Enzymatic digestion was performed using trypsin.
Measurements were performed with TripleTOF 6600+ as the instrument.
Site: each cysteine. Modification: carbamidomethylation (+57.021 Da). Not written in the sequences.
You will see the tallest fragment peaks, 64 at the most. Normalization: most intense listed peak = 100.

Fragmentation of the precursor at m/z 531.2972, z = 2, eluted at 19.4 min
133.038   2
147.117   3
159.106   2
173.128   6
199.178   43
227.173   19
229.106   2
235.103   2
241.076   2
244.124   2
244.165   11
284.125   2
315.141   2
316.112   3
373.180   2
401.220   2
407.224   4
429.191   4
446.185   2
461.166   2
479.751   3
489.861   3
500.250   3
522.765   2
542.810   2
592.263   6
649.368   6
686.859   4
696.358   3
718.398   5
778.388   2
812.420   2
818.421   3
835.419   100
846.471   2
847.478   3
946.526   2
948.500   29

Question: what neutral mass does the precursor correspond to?
Using (m/z − 1.00728) × 2, the mass is 1060.580 Da.

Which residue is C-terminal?
Lysine, K.

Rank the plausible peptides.
ILGEELYPK
Match probability: 99%
Close rivals: n/a

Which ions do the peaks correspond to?
199.178 = a2, 227.173 = b2, 244.165 = y2, 316.112 = int(GEE), 407.224 = y3, 649.368 = y5, 778.388 = y6, 818.421 = b7, 835.419 = y7, 948.500 = y8